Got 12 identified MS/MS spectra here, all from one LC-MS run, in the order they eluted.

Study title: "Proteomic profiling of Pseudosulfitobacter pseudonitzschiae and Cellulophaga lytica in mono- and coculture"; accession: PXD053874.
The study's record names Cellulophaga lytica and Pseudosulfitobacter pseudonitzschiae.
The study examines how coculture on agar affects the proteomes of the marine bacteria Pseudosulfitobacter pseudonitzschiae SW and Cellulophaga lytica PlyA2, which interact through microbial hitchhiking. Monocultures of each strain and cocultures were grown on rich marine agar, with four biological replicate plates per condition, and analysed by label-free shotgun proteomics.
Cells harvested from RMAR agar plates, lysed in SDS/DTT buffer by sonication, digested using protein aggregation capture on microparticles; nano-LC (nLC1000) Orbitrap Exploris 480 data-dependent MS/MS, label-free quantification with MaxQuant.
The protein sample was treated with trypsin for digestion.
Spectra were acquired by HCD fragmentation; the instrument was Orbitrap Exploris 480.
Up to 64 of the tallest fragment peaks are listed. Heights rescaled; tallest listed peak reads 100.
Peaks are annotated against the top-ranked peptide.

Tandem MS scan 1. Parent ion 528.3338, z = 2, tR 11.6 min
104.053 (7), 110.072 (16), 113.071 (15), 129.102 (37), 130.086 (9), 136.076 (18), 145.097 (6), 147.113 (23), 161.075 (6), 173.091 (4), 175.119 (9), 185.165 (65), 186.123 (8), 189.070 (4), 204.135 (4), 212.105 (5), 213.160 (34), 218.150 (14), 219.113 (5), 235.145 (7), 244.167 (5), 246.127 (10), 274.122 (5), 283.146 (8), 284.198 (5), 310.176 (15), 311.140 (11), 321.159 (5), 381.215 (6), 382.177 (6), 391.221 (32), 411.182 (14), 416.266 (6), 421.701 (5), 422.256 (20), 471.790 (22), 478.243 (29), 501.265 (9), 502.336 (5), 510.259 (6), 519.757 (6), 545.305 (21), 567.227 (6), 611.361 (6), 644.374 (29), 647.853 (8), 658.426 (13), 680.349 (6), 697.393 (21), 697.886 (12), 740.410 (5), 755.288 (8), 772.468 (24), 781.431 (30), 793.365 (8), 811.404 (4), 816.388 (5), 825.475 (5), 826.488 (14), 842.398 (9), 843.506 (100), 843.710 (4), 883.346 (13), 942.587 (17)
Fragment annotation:
129.102: y1-H2O
130.086: y1-NH3
147.113: y1
185.165: a2
213.160: b2
284.198: b3
381.215: b4-NH3
422.256: y8 2+
471.790: y9 2+
502.336: y4
658.426: y6
772.468: y7
843.506: y8
Possible peptides:
1. IVANGVNKLK [very high]
Bond coverage: 6 of 9
Measured neutral mass: 1054.653 Da
Residues whose order the peaks leave open: G5-V6, N7-L9

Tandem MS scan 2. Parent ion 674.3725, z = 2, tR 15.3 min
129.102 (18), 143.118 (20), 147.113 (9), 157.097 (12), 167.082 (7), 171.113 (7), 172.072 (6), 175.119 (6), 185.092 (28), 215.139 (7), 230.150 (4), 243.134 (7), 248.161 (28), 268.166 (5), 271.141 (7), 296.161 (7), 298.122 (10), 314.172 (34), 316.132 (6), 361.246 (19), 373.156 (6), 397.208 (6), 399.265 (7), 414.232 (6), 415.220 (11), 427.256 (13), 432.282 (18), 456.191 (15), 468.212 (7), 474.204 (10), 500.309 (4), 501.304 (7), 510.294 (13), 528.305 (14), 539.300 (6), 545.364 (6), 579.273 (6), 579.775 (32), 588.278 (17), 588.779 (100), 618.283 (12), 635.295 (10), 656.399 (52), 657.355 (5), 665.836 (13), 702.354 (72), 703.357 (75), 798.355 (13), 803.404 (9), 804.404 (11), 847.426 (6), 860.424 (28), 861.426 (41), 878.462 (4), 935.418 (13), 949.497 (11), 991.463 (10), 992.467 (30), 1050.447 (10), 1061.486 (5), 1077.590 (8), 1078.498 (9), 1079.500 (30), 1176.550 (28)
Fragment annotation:
129.102: y1-H2O
147.113: y1
172.072: b2
271.141: b3
415.220: b8-H2O 2+
501.304: y5
539.300: y10 2+
847.426: b8
861.426: y8-NH3
878.462: y8
949.497: y9
1077.590: y10
Possible peptides:
1. NGVKADVYPSAVK [high]
Bond coverage: 6 of 12
Measured neutral mass: 1346.730 Da
Residues whose order the peaks leave open: N1-G2, D6-Y8, P9-V12
Likely interfering peptide: AVPSMGTPTTGGNR/2 at m/z 673.33, with b2 171.113, y1 175.119, b3 268.166, y7 702.354, y8 803.404, y9 860.424, y10 991.463, y11 1078.498

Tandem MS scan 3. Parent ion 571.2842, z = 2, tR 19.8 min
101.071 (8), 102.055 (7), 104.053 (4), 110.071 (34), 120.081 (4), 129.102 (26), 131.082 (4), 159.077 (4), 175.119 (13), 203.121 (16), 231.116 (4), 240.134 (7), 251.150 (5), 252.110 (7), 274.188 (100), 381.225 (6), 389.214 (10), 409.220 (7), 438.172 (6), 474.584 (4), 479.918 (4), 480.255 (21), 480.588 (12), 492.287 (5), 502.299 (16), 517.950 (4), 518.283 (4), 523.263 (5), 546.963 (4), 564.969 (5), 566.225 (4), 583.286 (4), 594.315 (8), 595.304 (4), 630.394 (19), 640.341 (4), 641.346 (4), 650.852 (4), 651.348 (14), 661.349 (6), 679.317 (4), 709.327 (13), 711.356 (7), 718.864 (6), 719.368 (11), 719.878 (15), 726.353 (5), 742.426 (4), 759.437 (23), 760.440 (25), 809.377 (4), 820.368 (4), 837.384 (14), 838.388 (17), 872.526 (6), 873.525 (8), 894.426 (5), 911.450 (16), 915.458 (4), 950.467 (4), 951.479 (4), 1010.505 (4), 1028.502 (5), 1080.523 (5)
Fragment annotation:
101.071: immonium Q
104.053: immonium M
129.102: y1-H2O
203.121: a2
231.116: b2
661.349: y6
894.426: y8-NH3
911.450: y8
1010.505: y9
Possible peptides:
1. MVSYSDAQIK [high]
Bond coverage: 3 of 9
Measured neutral mass: 1140.554 Da
Residues whose order the peaks leave open: S3-Y4, S5-K10
Likely interfering peptide: ASLHNADQIEKLDVR/3 at m/z 570.31, with b2 159.077, y1 175.119, y2 274.188, y3 389.214, b4 409.220, y4 502.299, b5 523.263, y5 630.394, b7 709.327, y6 759.437, b8 837.384, y7 872.526, b9 950.467

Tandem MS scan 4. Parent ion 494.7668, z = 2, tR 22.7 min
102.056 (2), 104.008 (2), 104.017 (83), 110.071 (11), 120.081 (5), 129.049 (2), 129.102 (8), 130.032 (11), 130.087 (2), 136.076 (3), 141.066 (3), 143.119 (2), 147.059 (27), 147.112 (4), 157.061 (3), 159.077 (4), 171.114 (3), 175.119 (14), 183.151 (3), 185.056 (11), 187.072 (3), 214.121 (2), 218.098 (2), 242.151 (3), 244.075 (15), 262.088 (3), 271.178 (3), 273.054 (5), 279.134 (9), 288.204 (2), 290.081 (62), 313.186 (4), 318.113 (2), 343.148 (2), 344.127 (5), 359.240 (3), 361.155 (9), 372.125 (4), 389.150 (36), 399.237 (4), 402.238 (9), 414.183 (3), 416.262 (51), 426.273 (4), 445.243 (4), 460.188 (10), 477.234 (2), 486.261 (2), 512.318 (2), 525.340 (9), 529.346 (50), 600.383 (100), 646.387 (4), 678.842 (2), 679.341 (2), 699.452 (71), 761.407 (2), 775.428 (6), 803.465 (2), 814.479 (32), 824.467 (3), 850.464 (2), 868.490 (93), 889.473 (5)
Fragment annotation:
143.119: internal VA-CO
147.059: a1
171.114: internal VA
175.119: y1
242.151: internal AIG
262.088: a2
271.178: y2-NH3
288.204: y2
290.081: b2
313.186: internal AIGA
359.240: y3
361.155: a3
389.150: b3
399.237: y4-NH3
416.262: y4
460.188: b4
512.318: y5-NH3
529.346: y5
600.383: y6
699.452: y7
814.479: y8
Possible peptides:
1. C[+71.0371]DVAIGAIR [high]
Measured neutral mass: 987.519 Da

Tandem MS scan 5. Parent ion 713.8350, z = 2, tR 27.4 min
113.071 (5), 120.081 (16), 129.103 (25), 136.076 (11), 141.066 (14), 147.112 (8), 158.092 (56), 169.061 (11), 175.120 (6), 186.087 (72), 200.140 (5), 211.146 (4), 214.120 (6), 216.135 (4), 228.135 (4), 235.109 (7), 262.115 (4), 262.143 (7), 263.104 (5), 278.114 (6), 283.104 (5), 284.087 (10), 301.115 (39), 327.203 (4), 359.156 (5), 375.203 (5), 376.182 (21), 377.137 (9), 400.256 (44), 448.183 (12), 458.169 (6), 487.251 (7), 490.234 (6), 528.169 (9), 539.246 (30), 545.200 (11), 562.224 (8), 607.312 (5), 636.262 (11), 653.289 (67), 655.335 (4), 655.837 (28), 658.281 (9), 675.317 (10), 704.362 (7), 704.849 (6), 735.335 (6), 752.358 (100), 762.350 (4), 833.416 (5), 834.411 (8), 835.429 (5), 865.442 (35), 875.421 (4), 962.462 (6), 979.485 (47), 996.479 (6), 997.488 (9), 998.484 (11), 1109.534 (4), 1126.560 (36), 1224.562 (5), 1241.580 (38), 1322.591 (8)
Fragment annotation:
120.081: immonium F
129.103: y1-H2O
136.076: immonium Y
147.112: y1
158.092: a2
169.061: b2-NH3
186.087: b2
200.140: internal NI-CO
214.120: internal VN
228.135: internal NI
235.109: internal DF-CO
262.143: y2
263.104: internal DF
278.114: internal NY
283.104: b3-H2O
284.087: b3-NH3
301.115: b3
327.203: internal NIV
359.156: y3-NH3
375.203: internal FNI
376.182: y3
448.183: b4
539.246: y4
545.200: b5-NH3
562.224: b5
636.262: y5-NH3
653.289: y5
658.281: b6-NH3
675.317: b6
735.335: y6-NH3
752.358: y6
865.442: y7
962.462: y8-NH3
979.485: y8
1109.534: y9-NH3
1126.560: y9
1224.562: y10-NH3
1241.580: y10
Possible peptides:
1. NADFNIVNYNDK [very high]
Bond coverage: 10 of 11
Measured neutral mass: 1425.655 Da
Residues whose order the peaks leave open: N1-A2

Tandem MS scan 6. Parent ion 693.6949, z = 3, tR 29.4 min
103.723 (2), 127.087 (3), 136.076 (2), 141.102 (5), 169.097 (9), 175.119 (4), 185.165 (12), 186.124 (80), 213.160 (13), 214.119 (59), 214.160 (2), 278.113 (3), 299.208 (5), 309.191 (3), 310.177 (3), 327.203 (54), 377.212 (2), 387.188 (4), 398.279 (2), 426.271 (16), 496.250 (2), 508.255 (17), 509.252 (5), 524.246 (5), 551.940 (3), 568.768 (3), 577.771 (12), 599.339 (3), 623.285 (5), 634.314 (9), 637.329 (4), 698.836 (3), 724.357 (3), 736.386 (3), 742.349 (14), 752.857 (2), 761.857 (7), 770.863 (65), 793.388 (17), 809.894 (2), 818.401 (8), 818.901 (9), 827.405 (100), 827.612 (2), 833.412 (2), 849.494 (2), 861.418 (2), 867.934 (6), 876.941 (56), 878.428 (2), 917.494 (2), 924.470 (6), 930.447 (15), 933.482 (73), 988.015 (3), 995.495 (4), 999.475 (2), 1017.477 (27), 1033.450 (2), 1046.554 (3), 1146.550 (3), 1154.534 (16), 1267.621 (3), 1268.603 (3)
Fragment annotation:
175.119: y1
185.165: internal VL-CO
186.124: a2
213.160: internal VL
214.119: b2
299.208: a3
309.191: b3-H2O
310.177: b3-NH3
327.203: b3
377.212: y3
387.188: internal IGSE
398.279: a4
426.271: b4
508.255: y4
568.768: y10-H2O 2+
577.771: y10 2+
623.285: y5
634.314: y11 2+
698.836: y12 2+
742.349: y13 2+
761.857: y14-H2O 2+
770.863: y14 2+
793.388: y7
818.401: y15-H2O 2+
818.901: y15-H2O 2+ iso1
827.405: y15 2+
867.934: y16-H2O 2+
876.941: y16 2+
924.470: y17-H2O 2+
930.447: y8
933.482: y17 2+
999.475: y9-H2O
1017.477: y9
1154.534: y10
1267.621: y11
Possible peptides:
1. NVLVIGSELHSHGLDMTTR [very high]
Bond coverage: 15 of 18
Measured neutral mass: 2078.063 Da
Residues whose order the peaks leave open: N1-V2, G13-L14

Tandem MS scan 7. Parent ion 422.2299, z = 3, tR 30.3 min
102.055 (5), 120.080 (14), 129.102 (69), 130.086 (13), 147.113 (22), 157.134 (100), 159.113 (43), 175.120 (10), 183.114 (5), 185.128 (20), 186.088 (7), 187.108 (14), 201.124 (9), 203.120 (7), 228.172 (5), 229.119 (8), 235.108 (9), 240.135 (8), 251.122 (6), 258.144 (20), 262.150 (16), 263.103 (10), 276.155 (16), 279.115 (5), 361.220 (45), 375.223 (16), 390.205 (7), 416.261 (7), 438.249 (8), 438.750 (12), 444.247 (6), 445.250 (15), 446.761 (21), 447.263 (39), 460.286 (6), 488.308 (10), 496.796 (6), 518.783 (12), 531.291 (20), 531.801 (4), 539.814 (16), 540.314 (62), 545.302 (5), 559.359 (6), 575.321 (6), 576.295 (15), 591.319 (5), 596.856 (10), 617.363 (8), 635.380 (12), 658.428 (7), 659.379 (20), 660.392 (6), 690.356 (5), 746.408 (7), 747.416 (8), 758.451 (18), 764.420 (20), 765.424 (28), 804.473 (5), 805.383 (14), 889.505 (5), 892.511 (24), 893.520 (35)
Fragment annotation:
120.080: immonium F
175.120: y1
201.124: a2
229.119: b2
416.261: y4
445.250: y8 2+
518.783: y9 2+
531.291: y5
576.295: y10 2+
659.379: y6
758.451: y7
889.505: y8
Possible peptides:
1. LDFMVKDALGR [very high]
Bond coverage: 8 of 10
Measured neutral mass: 1263.668 Da
Residues whose order the peaks leave open: A8-G10
Likely interfering peptide: ALSVKEFLVEK/3 at m/z 421.58, with y1 147.113, b2 185.128, y2 276.155, y3 375.223, y4 488.308, y5 635.380, y6 764.420, y7 892.511

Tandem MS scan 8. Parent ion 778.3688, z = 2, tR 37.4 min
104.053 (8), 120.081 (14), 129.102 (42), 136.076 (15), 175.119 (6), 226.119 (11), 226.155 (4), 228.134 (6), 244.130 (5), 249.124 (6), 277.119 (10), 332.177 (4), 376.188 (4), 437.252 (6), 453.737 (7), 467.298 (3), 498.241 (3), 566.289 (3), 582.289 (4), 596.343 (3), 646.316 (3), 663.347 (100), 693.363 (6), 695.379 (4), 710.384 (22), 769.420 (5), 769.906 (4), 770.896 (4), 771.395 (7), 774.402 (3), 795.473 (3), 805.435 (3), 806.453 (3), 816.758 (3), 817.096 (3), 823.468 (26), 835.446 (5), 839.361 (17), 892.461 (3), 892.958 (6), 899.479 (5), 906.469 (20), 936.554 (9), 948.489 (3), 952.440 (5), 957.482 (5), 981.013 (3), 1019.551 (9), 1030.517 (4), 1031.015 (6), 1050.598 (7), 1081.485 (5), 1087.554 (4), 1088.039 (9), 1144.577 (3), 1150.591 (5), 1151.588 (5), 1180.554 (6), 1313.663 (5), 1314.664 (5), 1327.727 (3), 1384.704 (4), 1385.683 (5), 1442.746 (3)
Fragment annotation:
104.053: immonium M
120.081: immonium F
129.102: y1-H2O
136.076: immonium Y
249.124: a2
277.119: b2
376.188: b3
498.241: y4
839.361: y7
952.440: y8
1081.485: y9
1180.554: y10
Possible peptides:
1. EFVVEIPEDMGYK [high]
Bond coverage: 6 of 12
Measured neutral mass: 1554.723 Da
Residues whose order the peaks leave open: E1-F2, P7-D9, M10-K13
Likely interfering peptide: KPQIENILNFEDKGVAYMIKDPEVYR/4 at m/z 778.16, with y1 175.119, b2 226.155, y3 437.252, b4 467.298, y4 566.289, b5 596.343, y5 663.347, b6 710.384, b7 823.468, y7 906.469, b8 936.554, y8 1019.551, b9 1050.598, y9 1150.591, y10 1313.663

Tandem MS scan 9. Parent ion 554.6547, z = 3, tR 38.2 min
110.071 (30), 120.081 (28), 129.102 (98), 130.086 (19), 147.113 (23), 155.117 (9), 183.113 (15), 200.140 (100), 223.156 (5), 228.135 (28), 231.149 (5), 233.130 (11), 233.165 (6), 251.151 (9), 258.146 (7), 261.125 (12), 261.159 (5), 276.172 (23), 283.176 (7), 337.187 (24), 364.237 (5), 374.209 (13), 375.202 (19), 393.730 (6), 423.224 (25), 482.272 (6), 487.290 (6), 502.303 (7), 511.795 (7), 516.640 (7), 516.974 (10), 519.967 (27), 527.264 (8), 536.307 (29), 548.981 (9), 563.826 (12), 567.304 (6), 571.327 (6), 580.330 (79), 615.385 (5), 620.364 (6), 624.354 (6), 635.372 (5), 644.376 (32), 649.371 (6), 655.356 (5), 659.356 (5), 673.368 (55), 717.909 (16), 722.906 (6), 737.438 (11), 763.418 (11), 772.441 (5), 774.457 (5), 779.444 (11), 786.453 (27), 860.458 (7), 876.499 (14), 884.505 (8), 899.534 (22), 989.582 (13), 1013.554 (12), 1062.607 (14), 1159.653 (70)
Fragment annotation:
110.071: immonium H
120.081: immonium F
129.102: y1-H2O
130.086: y1-NH3
147.113: y1
200.140: a2
223.156: internal IH-CO
228.135: b2
233.130: internal PY-CO
233.165: internal LF-CO
251.151: internal IH
258.146: y2-H2O
261.125: internal PY
261.159: internal LF
276.172: internal FK
337.187: y5 2+
364.237: internal LIH
374.209: internal PYL
375.202: b3
393.730: y6 2+
423.224: y3
487.290: internal PYLI
502.303: internal KPYL
516.640: y12 3+
516.974: y12 3+ iso1
527.264: internal HLFE
536.307: y4
548.981: p-NH3 3+
563.826: b9 2+
571.327: y9-H2O 2+
580.330: y9 2+
620.364: b10 2+
624.354: internal PYLIH
635.372: y10-H2O 2+
644.376: y10 2+
655.356: y5-H2O
673.368: y5
717.909: y11 2+
737.438: internal PYLIHL
763.418: b6
774.457: y12 2+
786.453: y6
876.499: b7
899.534: y7
989.582: b8
1062.607: y8
1159.653: y9
Possible peptides:
1. NLFKPYLIHLFEK [very high]
Bond coverage: 11 of 12
Measured neutral mass: 1660.942 Da
Residues whose order the peaks leave open: F11-E12

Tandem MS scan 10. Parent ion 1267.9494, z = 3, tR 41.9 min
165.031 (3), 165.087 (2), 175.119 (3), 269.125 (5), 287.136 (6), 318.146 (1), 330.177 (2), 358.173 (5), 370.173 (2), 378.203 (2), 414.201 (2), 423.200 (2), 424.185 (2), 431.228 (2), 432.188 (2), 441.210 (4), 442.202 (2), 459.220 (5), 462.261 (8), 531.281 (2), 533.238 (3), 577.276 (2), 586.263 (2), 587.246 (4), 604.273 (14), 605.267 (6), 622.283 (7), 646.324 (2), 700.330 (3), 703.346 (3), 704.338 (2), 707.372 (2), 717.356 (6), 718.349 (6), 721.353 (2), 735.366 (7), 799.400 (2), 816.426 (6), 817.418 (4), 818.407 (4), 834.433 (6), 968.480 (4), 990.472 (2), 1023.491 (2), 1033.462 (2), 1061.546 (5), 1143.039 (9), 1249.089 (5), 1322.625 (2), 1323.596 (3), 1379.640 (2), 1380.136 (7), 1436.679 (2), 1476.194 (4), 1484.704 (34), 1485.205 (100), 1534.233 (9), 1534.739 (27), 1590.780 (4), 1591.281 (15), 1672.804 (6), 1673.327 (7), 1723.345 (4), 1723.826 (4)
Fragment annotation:
175.119: y1
269.125: b3-H2O
287.136: b3
330.177: a4
358.173: b4
378.203: internal TYI
431.228: a5
441.210: b5-H2O
442.202: b5-NH3
459.220: b5
462.261: y3
531.281: y9 2+
604.273: b6-H2O
605.267: b6-NH3
622.283: b6
707.372: a7
717.356: b7-H2O
718.349: b7-NH3
735.366: b7
816.426: b8-H2O
817.418: b8-NH3
818.407: y14 2+
834.433: b8
968.480: y17 2+
1061.546: y9
1143.039: y20 2+
1249.089: y22 2+
1322.625: y23 2+
1379.640: y24 2+
1476.194: y26-NH3 2+
1484.704: y26 2+
1485.205: y26 2+ iso1
1534.233: y27 2+
1534.739: y27 2+ iso1
1590.780: y28 2+
1591.281: y28 2+ iso1
Possible peptides:
1. ATNATYIVPINFPDAYDVSNPYQADNVSLADMRR [high]
Bond coverage: 15 of 33
Measured neutral mass: 3800.826 Da
Residues whose order the peaks leave open: A1-N3, P9-I10, P13-D14, A15-D17, V18-N20, P21-D25, N26-D31, M32-R33

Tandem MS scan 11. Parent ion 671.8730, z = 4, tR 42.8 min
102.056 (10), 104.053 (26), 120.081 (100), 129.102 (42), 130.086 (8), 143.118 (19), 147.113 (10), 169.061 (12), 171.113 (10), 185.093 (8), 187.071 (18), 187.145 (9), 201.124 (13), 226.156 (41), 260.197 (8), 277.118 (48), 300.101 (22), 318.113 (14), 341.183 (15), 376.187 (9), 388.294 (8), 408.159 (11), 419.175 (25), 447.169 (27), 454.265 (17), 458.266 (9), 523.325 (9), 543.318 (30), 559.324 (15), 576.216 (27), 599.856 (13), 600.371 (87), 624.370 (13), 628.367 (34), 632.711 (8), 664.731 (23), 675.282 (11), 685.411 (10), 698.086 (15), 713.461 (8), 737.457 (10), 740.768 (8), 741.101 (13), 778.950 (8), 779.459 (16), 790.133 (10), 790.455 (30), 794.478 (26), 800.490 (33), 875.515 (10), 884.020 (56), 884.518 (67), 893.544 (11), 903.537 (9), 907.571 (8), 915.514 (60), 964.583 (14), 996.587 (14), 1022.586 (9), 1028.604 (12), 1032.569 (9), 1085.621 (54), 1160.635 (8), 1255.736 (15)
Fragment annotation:
102.056: a1
104.053: immonium M
120.081: immonium F
129.102: y1-H2O
130.086: y1-NH3
143.118: internal LG-CO
147.113: y1
169.061: b2-H2O
171.113: internal LG
187.071: b2
201.124: internal LS
226.156: internal PK
260.197: y2
277.118: internal FE
300.101: b3-H2O
318.113: b3
341.183: internal PDK
376.187: internal FEV
388.294: y3
408.159: internal MFE
447.169: b4-H2O
454.265: internal EVPK
458.266: y8 2+
523.325: internal PKPLS
543.318: y10 2+
576.216: b5-H2O
599.856: y11 2+
600.371: y5
624.370: internal PKPLST
628.367: y12 2+
664.731: y19 3+
675.282: b6-H2O
713.461: y6
740.768: y21 3+
741.101: y21 3+ iso1
778.950: y15 2+
800.490: y7
875.515: y17-NH3 2+
884.020: y17 2+
884.518: y17 2+ iso1
915.514: y8
996.587: y19 2+
1028.604: y9
1085.621: y10
1255.736: y12
Possible peptides:
1. EGMFEVPKPLSTLGIGIDSLPDKIK [very high]
Bond coverage: 17 of 24
Measured neutral mass: 2683.463 Da
Residues whose order the peaks leave open: E1-G2, E5-V6, P7-K8, P9-L10, S11-L13, P21-D22

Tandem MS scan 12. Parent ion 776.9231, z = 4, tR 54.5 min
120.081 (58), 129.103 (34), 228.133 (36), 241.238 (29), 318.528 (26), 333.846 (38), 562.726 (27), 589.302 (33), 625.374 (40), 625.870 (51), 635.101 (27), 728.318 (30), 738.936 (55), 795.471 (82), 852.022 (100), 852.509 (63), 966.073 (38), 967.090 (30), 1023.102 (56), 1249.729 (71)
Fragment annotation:
120.081: immonium F
129.103: a2
589.302: b6
625.374: y10 2+
625.870: y10 2+ iso1
738.936: y12 2+
795.471: y13 2+
852.022: y14 2+
966.073: y16 2+
1023.102: y17 2+
1249.729: y10
Possible peptides:
1. VGFGEVDENLNDLILNIPIKDFNIFKK [high]
Bond coverage: 7 of 26
Measured neutral mass: 3103.663 Da
Residues whose order the peaks leave open: V1-V6, D7-L10, D12-L13, N16-I17, P18-K27